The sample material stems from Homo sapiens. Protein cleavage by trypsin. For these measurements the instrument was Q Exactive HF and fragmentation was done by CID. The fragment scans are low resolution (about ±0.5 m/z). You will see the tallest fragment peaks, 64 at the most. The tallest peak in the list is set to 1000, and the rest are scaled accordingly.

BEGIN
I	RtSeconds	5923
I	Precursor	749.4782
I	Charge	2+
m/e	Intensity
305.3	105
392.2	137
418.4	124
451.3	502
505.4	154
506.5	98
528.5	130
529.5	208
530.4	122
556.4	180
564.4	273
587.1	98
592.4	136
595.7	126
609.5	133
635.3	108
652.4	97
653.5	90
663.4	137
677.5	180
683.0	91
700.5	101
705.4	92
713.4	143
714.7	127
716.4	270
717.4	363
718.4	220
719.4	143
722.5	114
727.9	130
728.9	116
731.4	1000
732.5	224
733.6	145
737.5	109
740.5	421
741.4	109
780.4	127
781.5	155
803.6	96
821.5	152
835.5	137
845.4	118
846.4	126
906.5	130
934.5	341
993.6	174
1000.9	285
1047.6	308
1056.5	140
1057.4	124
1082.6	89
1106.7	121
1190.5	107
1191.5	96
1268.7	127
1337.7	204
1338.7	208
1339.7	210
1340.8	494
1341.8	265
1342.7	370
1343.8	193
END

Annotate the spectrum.
451.3: y1
677.5: y3
835.5: y5
418.4: y5 2+
906.5: y6
993.6: y7
1106.7: y8
392.2: b1
505.4: b2
592.4: b3
663.4: b4
821.5: b6
934.5: b7
1047.6: b8
564.4: y2 or a3
740.5: prec-H2O 2+

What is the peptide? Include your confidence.
1. (tmtpro)-SISASALLK(tmtpro) (99%)

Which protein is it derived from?
Protein MCM10 homolog (MCM10, Q7L590), residues 555 to 563.

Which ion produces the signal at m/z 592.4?
Assignment for m/z 592.4: b3, i.e. the first 3 residues (SIS), charge 1+.